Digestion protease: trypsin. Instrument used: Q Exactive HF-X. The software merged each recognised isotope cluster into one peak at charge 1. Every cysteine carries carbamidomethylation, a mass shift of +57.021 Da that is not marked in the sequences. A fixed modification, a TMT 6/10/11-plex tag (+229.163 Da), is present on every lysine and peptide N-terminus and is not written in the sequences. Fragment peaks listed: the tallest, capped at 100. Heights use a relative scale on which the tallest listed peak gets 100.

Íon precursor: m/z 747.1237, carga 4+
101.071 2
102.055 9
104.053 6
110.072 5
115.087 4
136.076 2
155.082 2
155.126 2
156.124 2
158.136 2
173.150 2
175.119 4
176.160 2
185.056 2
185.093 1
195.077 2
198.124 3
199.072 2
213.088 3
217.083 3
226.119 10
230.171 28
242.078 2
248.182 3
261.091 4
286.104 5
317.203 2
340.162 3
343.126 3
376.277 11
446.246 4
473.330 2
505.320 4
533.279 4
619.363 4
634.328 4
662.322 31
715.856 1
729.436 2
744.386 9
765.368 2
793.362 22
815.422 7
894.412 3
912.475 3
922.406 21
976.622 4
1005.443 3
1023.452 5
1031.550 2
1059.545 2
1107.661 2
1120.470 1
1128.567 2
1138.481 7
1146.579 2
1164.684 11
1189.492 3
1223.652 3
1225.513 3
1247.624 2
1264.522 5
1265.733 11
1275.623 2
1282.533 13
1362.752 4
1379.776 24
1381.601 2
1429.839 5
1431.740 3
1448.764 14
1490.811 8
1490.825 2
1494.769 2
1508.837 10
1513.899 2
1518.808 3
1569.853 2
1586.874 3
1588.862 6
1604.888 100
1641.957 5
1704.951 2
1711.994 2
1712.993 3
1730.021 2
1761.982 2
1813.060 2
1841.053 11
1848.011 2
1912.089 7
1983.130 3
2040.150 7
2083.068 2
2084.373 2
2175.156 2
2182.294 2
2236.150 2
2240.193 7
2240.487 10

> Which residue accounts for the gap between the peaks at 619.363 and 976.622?
The gap is 357.259, which matches lysine (K) with a TMT 6/10/11-plex tag, residue mass 357.258.

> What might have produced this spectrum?
  SESEMETDSGVPQNTGMKNEK: firm, 99%

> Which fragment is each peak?
101.071 -> Q immonium; 102.055 -> E immonium; 104.053 -> M immonium; 198.124 -> int(PQ-CO); 199.072 -> int(ES-H2O); 217.083 -> int(ES); 226.119 -> int(PQ); 230.171 -> whole tag; 261.091 -> int(EM); 317.203 -> b1; 340.162 -> int(PQN); 376.277 -> y1; 446.246 -> b2; 505.320 -> y2; 533.279 -> b3; 619.363 -> y3; 634.328 -> a4; 662.322 -> b4; 765.368 -> a5; 793.362 -> b5; 894.412 -> a6; 922.406 -> b6; 976.622 -> y4; 1005.443 -> b7-H2O; 1023.452 -> b7; 1107.661 -> y5; 1120.470 -> b8-H2O; 1138.481 -> b8; 1164.684 -> y6; 1225.513 -> b9; 1264.522 -> b10-H2O; 1265.733 -> y7; 1282.533 -> b10; 1362.752 -> y8-NH3; 1379.776 -> y8; 1381.601 -> b11; 1490.811 -> y9-NH3; 1586.874 -> y10-H2O; 1604.888 -> y10; 1848.011 -> y13

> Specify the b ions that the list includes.
b1, b2, b3, b4, b5, b6, b7, b8, b9, b10 and b11.

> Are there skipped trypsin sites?
The sequence shows 1: after K18.

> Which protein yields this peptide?
La-related protein 7 (LARP7, Q4G0J3), residues 411 to 431.

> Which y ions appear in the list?
y1, y2, y3, y4, y5, y6, y7, y8, y10 and y13.